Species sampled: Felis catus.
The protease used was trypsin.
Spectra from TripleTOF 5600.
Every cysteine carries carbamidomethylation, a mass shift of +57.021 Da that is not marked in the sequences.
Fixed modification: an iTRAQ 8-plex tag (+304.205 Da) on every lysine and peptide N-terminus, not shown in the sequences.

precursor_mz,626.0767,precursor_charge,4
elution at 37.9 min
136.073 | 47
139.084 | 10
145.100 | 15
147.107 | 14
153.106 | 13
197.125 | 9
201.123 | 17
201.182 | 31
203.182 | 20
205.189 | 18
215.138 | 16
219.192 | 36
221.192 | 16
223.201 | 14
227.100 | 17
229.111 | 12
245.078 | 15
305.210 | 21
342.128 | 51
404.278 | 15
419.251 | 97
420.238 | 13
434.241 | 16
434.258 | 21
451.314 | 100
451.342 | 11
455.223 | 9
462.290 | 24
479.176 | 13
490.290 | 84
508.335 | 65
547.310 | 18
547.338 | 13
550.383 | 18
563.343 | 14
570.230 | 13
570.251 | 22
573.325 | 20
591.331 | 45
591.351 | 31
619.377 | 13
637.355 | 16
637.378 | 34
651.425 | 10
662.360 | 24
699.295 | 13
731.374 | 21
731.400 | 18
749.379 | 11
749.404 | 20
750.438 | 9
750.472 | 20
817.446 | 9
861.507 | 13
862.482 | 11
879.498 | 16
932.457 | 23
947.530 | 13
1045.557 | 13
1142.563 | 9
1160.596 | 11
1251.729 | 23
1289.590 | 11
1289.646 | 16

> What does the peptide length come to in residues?
Length: 17 residues.

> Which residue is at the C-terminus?
That is lysine (K).

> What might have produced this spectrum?
NATPEDIDEYAVEIEGK (99%)

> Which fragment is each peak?
imm. Y = 136.073 | internal-PE = 227.100 | whole tag = 305.210 | internal-PED = 342.128 | b1 = 419.251 | y1 = 451.314 | a2 = 462.290 | internal-DEYA = 479.176 | b2 = 490.290 | y2 = 508.335 | a3 = 563.343 | b3-H2O = 573.325 | b3 = 591.331 | y3-H2O = 619.377 | y3 = 637.378 | y9-H2O²⁺ = 662.360 | y4 = 750.472 | b5 = 817.446 | y5-H2O = 861.507 | y5-NH3 = 862.482 | y5 = 879.498 | b6 = 932.457 | b7 = 1045.557 | b8-H2O = 1142.563 | b8 = 1160.596 | b9 = 1289.590

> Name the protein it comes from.
Titin (TTN, A0ABI8A553), residues 13511 to 13527.

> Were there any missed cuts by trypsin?
No site was missed.